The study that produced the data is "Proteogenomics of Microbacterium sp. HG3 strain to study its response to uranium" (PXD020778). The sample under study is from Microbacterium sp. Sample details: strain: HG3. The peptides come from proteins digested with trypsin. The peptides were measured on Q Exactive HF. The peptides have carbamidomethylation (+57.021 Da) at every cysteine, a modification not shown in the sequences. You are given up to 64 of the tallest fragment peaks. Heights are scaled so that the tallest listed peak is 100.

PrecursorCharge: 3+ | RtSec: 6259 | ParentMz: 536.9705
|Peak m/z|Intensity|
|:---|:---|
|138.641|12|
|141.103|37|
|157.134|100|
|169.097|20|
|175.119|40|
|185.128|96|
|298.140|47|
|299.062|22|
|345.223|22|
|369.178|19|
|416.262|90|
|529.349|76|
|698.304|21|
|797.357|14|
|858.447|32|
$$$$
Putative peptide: AIVPAEAVDDVIAAVR (prob. 0.90)
Mods: none
Backbone bonds with an ion: 5 of 15
Residues whose order the peaks leave open: A1-I2, V3-V11, A14-V15
Peak identities: int(PA-CO) at 141.103, a2 at 157.134, int(PA) at 169.097, y1 at 175.119, b2 at 185.128, int(PAE) at 298.140, y3 at 345.223, int(PAEA) at 369.178, y4 at 416.262, y5 at 529.349